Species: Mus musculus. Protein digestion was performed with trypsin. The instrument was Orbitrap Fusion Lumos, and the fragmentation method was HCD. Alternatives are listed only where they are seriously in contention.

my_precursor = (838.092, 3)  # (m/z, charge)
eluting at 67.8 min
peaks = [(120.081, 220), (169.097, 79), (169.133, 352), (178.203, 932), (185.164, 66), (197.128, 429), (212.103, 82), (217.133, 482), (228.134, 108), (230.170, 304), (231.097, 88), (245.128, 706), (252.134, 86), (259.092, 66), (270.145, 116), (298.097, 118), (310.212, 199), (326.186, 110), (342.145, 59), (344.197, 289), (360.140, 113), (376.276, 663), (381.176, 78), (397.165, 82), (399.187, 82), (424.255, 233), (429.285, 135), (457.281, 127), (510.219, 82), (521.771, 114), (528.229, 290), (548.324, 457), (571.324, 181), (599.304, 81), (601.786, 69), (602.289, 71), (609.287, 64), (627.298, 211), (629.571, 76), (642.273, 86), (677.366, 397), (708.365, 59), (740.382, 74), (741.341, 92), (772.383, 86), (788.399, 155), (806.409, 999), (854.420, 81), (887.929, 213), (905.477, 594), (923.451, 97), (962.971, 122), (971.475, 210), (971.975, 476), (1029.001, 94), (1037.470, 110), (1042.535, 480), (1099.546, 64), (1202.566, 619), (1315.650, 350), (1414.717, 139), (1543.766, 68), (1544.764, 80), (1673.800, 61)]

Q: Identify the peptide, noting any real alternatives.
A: FPVLNPATEEVIC(+57.02)HVEEGDK(+229.16) (99%)

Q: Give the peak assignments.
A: 376.276 y1 | 548.324 y3 | 677.366 y4 | 806.409 y5 | 905.477 y6 | 1042.535 y7 | 521.771 y7²⁺ | 1202.566 y8 | 601.786 y8²⁺ | 1315.650 y9 | 1414.717 y10 | 1543.766 y11 | 772.383 y11²⁺ | 971.475 y15²⁺ | 245.128 b2 | 344.197 b3 | 457.281 b4 | 571.324 b5 | 788.399 y5-H2O | 326.186 b3-H2O | 217.133 a2 | 429.285 a4 | 169.097 internal-PA | 169.133 internal-PV-CO | 197.128 internal-PV | 212.103 internal-NP | 228.134 internal-LN | 231.097 internal-TE | 252.134 internal-PAT-H2O | 259.092 internal-EE | 270.145 internal-PAT | 298.097 internal-C(+57.02)H | 310.212 internal-PVL | 360.140 internal-TEE | 397.165 internal-C(+57.02)HV | 399.187 internal-PATE | 424.255 internal-PVLN | 528.229 internal-PATEE | 627.298 internal-PATEEV | 120.081 imm. F | 230.170 cleaved tag | 602.289 y8²⁺+i | 971.975 y15²⁺+i | 1544.764 y11+i

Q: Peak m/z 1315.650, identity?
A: The signal at m/z 1315.650 corresponds to y9, namely the last 9 residues (ICHVEEGDK), charge 1+.

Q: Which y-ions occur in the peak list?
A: y1, y3, y4, y5, y6, y7, y8, y9, y10, y11 and y15.